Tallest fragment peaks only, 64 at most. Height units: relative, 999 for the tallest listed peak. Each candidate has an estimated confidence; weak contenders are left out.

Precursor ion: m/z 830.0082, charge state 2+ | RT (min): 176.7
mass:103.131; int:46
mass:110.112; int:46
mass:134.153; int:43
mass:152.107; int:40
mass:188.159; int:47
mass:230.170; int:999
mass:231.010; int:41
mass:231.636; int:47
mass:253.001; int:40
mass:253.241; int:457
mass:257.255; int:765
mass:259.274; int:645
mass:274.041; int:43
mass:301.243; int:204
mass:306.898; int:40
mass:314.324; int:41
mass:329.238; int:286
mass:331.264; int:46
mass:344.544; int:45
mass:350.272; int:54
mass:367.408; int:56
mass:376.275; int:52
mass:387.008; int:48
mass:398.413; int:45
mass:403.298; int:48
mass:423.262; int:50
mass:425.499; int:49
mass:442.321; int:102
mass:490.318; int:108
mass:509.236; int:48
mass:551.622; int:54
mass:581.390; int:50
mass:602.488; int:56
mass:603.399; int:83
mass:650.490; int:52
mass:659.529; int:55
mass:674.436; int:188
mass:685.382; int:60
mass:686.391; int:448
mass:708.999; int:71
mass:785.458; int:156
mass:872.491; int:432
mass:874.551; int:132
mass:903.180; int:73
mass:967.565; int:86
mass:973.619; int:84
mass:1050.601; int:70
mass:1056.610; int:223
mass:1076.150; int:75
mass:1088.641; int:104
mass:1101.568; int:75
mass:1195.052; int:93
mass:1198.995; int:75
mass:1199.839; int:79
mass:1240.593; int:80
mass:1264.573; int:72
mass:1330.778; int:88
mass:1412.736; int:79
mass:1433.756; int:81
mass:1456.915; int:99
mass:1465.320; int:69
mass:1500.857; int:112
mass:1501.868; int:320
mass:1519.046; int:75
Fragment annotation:
  376.275 y1
  490.318 y2
  603.399 y3
  674.436 y4
  874.551 y6
  973.619 y7
  1088.641 y8
  1330.778 y10
  329.238 b1
  442.321 b2
  686.391 b4
  785.458 b5
  872.491 b6
  1056.610 b8
  967.565 b7-18
  301.243 a1
  230.170 whole tag
Sequences that fit:
#1 [+229.1629]-VLEDVSIALNK[+229.1629]: very strong
Molecular formula: C69[13C]8H133N15[15N]2O22 | Calculated mass: 1658.0020 Da | Precursor mass error: -0.1 ppm | Backbone bonds with an ion: 10 of 10 | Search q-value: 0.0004 | Taxon: Mytilus galloprovincialis | Observed mass: 1658.002 Da | Order not fixed by the main ion series: none

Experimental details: Taxon: Mytilus galloprovincialis. Sample details: run type: fraction series; material: gills; mixed conditions: control, solvent control (acetone) and TDCPP 10 µg/L at 7 and 28 days; extract: high pH reversed-phase peptide fraction; fraction: fraction 5. Proteolysis was carried out with trypsin. The peptides were measured on LTQ Orbitrap Elite.